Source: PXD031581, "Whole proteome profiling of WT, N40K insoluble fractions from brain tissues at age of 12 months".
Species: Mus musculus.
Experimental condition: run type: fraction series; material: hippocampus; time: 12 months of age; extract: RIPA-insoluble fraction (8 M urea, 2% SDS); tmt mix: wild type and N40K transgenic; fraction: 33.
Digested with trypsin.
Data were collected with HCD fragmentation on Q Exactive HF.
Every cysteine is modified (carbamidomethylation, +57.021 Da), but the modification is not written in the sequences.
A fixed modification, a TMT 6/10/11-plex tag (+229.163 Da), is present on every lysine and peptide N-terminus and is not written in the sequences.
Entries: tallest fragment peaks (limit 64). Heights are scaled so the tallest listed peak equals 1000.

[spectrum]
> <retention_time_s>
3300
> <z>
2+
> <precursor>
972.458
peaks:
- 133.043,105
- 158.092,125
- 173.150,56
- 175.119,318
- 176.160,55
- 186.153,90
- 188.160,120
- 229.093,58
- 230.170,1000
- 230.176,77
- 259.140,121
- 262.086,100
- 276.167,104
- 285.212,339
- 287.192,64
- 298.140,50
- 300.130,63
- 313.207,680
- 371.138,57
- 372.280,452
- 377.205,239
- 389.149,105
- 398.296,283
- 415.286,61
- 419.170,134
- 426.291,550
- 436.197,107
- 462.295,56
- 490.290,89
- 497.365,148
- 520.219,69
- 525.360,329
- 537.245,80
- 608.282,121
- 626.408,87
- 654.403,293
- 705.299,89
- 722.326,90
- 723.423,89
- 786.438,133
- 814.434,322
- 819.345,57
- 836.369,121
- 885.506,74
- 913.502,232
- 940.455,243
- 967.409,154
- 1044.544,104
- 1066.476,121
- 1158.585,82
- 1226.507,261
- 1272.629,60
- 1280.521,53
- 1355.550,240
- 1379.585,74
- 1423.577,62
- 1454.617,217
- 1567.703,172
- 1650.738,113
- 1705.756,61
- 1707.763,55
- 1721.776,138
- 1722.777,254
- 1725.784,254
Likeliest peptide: M[Oxidation]IVECVMNNATCTR
Posterior probability: 99%
Calculated mass: 1942.8936 Da | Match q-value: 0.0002 | Source protein: Fatty acid-binding protein 5 (Fabp5, Q05816) | Organism: Mus musculus | Order not fixed by the main ion series: none
Annotated peaks:
  133.043 immonium C(cam)
  158.092 y1-NH3
  175.119 y1
  230.170 intact tag
  259.140 y2-NH3
  276.167 y2
  300.130 NNA internal
  371.138 VEC-H2O internal
  377.205 b1
  389.149 VEC internal
  419.170 y3-NH3
  426.291 b2-CH4SO
  436.197 y3
  462.295 a2
  490.290 b2
  520.219 y4-NH3
  525.360 b3-CH4SO
  537.245 y4
  608.282 y5
  654.403 b4-CH4SO
  705.299 y6-NH3
  722.326 y6
  814.434 b5-CH4SO
  819.345 y7-NH3
  836.369 y7
  913.502 b6-CH4SO
  940.455 prec-CH4SO(2+)
  967.409 y8
  1044.544 b7-CH4SO
  1066.476 y9
  1158.585 b8-CH4SO
  1226.507 y10
  1272.629 b9-CH4SO
  1355.550 y11
  1454.617 y12
  1567.703 y13
  1650.738 b12-H2O